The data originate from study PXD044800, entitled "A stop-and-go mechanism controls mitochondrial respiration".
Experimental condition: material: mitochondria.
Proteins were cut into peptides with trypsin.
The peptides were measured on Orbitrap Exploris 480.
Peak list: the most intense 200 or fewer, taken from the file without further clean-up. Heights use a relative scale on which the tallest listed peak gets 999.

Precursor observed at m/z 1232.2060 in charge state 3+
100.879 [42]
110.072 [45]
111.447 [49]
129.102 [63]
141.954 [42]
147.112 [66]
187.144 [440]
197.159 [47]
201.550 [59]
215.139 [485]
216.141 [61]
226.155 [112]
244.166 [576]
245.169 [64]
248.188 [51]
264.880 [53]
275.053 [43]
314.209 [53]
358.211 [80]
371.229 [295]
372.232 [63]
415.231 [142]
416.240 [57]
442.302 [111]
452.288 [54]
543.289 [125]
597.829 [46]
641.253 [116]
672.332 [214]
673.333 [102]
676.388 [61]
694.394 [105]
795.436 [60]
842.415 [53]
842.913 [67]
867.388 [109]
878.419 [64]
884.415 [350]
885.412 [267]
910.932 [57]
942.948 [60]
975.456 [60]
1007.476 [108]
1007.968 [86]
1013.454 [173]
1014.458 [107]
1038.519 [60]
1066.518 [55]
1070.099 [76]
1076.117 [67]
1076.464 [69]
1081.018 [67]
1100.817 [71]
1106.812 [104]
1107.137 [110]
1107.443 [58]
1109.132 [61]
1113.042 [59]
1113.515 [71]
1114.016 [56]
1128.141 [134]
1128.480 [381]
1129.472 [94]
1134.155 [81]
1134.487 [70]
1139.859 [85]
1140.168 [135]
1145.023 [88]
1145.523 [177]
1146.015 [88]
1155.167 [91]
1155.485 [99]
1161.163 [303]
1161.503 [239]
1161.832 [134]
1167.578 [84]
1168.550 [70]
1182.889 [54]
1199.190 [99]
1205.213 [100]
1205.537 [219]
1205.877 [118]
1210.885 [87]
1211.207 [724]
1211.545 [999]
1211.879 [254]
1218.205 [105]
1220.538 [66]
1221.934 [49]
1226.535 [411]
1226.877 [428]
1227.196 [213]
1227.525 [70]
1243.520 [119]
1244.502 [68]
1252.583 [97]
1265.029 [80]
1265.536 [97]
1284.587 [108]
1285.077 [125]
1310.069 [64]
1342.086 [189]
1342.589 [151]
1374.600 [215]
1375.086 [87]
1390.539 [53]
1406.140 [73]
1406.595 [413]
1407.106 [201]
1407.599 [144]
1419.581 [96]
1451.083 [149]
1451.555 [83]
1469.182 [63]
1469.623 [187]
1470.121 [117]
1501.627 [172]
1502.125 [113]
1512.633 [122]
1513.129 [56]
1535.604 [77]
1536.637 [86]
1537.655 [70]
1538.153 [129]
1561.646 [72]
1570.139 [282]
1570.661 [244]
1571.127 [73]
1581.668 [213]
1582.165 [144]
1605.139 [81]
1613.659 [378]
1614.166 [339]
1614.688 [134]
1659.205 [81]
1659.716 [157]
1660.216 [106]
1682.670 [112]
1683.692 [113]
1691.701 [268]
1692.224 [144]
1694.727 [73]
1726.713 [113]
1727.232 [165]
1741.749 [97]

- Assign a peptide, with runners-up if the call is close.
  #1 TLVGVSHTNEEVRNM(ox)AEEFEYDDEPDEQGNPK (0.99)

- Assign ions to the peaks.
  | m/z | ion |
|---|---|
| 244.166 | y2 |
| 215.139 | b2 |
| 187.144 | a2 |
| 1406.595 | y12 |
| 1226.535 | b21^2+ |
| 1128.480 | y10 |
| 884.415 | y8 |
| 371.229 | b4 |
| 885.412 | y8 M+1 |
| 672.332 | y6 |
| 1145.523 | b20^2+ M+1 |
| 1013.454 | y9 |
| 1407.599 | y12 M+1 |
| 415.231 | y4 |
| 543.289 | y5 |
| 1243.520 | y11 |
| 641.253 | internal PDEQGN |
| 226.155 | y2-H2O |
| 1682.670 | y14 |
| 867.388 | y8-NH3 |
| 1014.458 | y9 M+1 |
| 694.394 | b7 |
| 673.333 | y6 M+1 |
| 1146.015 | b20^2+ M+2 |
| 1145.023 | b20^2+ |
| 1167.578 | b11 |
| 358.211 | y3 |
| 1535.604 | y13 |
| 842.913 | b15^2+ M+1 |
| 147.112 | y1 |
| 245.169 | y2 M+1 |
| 129.102 | y1-H2O |
| 372.232 | b4 M+1 |
| 676.388 | b7-H2O |
| 216.141 | b2 M+1 |
| 795.436 | b8 |
| 1038.519 | b10 |
| 452.288 | b5-H2O |
| 842.415 | b15^2+ |
| 314.209 | b3 |
| 110.072 | immonium H |

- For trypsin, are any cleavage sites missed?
  1, namely after R13.

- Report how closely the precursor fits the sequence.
  Expected m/z 1232.2077; deviation -1.4 ppm.

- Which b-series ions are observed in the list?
  b2, b3, b4, b7, b8, b10, b11, b15, b20 and b21.